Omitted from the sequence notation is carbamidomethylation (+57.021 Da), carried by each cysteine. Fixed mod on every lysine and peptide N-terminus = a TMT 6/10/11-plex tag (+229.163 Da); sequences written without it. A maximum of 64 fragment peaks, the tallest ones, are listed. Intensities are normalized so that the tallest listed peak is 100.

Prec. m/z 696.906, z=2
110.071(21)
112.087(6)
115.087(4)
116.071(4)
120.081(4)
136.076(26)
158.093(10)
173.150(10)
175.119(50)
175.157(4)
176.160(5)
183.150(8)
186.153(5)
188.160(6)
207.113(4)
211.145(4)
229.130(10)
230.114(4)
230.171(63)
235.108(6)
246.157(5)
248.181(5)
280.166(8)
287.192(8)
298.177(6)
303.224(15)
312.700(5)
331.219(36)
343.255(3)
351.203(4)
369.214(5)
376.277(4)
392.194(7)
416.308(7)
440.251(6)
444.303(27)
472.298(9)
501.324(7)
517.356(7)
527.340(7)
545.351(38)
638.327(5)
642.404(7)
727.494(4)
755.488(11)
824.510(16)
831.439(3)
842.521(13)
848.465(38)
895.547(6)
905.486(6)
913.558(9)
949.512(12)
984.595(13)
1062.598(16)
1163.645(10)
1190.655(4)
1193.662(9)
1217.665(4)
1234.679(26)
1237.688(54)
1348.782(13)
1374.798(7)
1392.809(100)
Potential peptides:
1. TLTPISAAYAR, probability 99%
Modified residues: only the fixed ones; Formula: C60[13C]4H106N15[15N]O18; Backbone bonds with an ion: 10 of 10; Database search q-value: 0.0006; Protein: Bifunctional purine biosynthesis protein ATIC (ATIC, P31939); Residues: 295-305; Species: Homo sapiens; Neutral mass: 1391.797 Da; Stretches of unproven order: none
Identified fragments: 112.087: imm R-NH3 | 136.076: imm Y | 158.093: y1-NH3 | 175.119: y1 | 183.150: internal PI-CO | 207.113: internal AY-CO | 211.145: internal PI | 229.130: y2-NH3 | 230.114: internal SAA | 230.171: cleaved tag | 235.108: internal AY | 246.157: y2 | 280.166: internal PIS-H2O | 298.177: internal PIS | 303.224: a1 | 331.219: b1 | 369.214: internal PISA | 392.194: y3-NH3 | 416.308: a2 | 440.251: internal PISAA | 444.303: b2 | 517.356: a3 | 527.340: b3-H2O | 545.351: b3 | 638.327: y6 | 642.404: b4 | 727.494: a5 | 755.488: b5 | 824.510: b6-H2O | 831.439: y8-NH3 | 842.521: b6 | 848.465: y8 | 895.547: b7-H2O | 913.558: b7 | 949.512: y9 | 984.595: b8 | 1062.598: y10 | 1392.809: parent

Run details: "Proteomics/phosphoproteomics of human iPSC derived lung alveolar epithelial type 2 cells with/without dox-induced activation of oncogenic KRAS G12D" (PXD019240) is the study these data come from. The sample was prepared from Homo sapiens. Sample conditions: strain: iPSC line with NKX2-1 GFP and SFTPC tdTomato reporters; material: iPSC-derived alveolar epithelial type 2 cells; genotype: doxycycline-inducible KRAS G12D in AAVS1; extract: whole proteome; tmt mix: doxycycline vs vehicle. Digestion enzyme: trypsin. Instrument for these spectra: Q Exactive HF-X. Fragment m/z values are singly charged equivalents where a charge could be assigned, and as recorded otherwise.